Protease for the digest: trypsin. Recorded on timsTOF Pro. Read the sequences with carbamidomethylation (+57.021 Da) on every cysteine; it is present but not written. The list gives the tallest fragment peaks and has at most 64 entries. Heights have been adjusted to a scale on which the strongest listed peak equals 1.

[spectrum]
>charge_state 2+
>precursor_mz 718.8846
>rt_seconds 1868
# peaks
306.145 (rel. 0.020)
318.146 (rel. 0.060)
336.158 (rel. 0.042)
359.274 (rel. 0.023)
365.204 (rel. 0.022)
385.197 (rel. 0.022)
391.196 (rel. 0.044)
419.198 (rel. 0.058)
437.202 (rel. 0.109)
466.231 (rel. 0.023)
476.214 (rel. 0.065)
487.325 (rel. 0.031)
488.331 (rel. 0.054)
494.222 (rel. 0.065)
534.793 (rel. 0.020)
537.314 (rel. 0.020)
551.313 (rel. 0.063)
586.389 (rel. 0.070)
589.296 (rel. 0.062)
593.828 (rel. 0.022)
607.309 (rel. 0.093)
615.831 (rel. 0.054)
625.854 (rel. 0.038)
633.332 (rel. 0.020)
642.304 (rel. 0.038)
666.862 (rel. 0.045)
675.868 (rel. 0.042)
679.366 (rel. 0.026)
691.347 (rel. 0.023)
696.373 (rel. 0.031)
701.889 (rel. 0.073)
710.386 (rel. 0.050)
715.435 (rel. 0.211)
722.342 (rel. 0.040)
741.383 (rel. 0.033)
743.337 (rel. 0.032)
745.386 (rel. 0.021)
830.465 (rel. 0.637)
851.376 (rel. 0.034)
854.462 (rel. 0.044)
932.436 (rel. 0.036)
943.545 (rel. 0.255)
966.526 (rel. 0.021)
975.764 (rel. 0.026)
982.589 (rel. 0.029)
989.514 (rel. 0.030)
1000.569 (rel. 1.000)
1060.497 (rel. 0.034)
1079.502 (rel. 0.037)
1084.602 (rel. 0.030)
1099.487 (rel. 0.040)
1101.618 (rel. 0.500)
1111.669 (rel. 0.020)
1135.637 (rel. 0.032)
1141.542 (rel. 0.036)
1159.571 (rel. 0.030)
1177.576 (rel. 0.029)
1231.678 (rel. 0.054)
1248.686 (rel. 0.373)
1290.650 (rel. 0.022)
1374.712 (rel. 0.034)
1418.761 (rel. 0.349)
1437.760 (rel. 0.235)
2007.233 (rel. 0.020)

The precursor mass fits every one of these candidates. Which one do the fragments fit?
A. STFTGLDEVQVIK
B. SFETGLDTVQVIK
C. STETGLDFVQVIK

The answer is A. Counting the matched b and y ions gives 17 for A, 6 for B and 6 for C.

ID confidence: very high, 99%
Peak annotations: 306.145 -> int FTG; 318.146 -> b3-H2O; 336.158 -> b3; 419.198 -> b4-H2O; 437.202 -> b4; 466.231 -> a5; 476.214 -> b5-H2O; 487.325 -> y4; 494.222 -> b5; 551.313 -> y10^2+; 586.389 -> y5; 589.296 -> b6-H2O; 607.309 -> b6; 666.862 -> y12-NH3^2+; 715.435 -> y6; 722.342 -> b7; 830.465 -> y7; 851.376 -> b8; 932.436 -> b9-H2O; 943.545 -> y8; 1000.569 -> y9; 1060.497 -> b10-H2O; 1084.602 -> y10-NH3; 1101.618 -> y10; 1159.571 -> b11-H2O; 1177.576 -> b11; 1248.686 -> y11; 1290.650 -> b12